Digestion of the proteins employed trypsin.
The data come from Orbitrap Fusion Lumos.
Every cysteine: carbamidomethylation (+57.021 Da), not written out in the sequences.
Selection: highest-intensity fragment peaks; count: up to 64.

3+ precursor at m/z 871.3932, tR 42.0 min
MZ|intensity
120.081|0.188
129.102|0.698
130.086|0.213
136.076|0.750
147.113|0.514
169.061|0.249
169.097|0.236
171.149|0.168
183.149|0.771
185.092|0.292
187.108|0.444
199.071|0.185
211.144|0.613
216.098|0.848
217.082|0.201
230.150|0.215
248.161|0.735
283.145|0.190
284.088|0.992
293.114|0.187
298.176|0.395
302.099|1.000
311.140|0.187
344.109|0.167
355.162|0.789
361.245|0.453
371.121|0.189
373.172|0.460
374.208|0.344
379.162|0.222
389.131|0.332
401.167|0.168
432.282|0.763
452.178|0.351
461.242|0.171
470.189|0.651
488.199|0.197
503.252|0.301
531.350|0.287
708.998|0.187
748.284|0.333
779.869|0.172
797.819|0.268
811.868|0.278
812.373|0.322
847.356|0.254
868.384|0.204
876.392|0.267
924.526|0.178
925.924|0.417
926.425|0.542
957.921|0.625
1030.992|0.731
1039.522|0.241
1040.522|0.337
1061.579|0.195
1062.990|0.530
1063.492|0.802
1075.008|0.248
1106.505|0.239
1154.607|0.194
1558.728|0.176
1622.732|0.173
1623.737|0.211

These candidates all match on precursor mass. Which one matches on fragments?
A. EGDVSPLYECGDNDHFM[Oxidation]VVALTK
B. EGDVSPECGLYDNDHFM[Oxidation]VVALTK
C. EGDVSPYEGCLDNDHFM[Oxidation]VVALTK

A (EGDVSPLYECGDNDHFM[Oxidation]VVALTK). Match counts for b and y ions: 16 for A, 12 for B and 12 for C.

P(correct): 99%
Ions assigned: immonium F 120.081, y(1)-H2O 129.102, y(1)-NH3 130.086, immonium Y 136.076, y(1) 147.113, b(2)-H2O 169.061, int(VS-H2O) 169.097, int(PL-CO) 183.149, int(SP) 185.092, int(VS) 187.108, int(PL) 211.144, y(2)-H2O 230.150, y(2) 248.161, b(3)-H2O 284.088, int(YE) 293.114, int(SPL) 298.176, b(3) 302.099, y(3) 361.245, a(4) 373.172, int(PLY) 374.208, b(4) 401.167, y(4) 432.282, int(SPLY) 461.242, b(5)-H2O 470.189, b(5) 488.199, int(PLYE) 503.252, y(5) 531.350, y(14)-CH4SO²⁺ 779.869, y(14)²⁺ 811.868, y(14)²⁺ 13C 812.373, y(15)²⁺ 876.392, y(8) 924.526, y(16)-CH4SO²⁺ 925.924, y(16)-CH4SO²⁺ 13C 926.425, y(16)²⁺ 957.921, y(18)-CH4SO²⁺ 1030.992, y(9) 1061.579, y(18)²⁺ 1062.990, y(18)²⁺ 13C 1063.492, y(19)²⁺ 1106.505, y(14)-CH4SO 1558.728, y(14) 1622.732, y(14) 13C 1623.737